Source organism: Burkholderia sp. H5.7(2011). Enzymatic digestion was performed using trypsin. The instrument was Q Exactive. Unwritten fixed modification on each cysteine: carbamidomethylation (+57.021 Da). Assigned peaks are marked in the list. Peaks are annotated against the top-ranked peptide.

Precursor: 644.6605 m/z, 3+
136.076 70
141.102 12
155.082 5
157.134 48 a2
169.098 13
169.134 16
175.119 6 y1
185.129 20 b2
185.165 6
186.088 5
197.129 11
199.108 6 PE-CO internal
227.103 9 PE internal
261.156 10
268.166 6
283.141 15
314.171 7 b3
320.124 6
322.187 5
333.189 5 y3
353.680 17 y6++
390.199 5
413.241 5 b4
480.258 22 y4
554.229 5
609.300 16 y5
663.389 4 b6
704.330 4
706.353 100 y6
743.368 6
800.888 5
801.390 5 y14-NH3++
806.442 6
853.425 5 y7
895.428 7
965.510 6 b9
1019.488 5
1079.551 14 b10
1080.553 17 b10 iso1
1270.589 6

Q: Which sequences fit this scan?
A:
* AIEVLHSTNNFPEFTGR (99%)

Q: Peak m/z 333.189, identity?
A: The ion y3 accounts for m/z 333.189: the last 3 residues (TGR), charge 1+.

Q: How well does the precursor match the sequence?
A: Theoretical m/z 644.6585; mass error +3.1 ppm.

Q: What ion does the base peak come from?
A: That's y6 at m/z 706.353, in other words the last 6 residues (PEFTGR), charge 1+.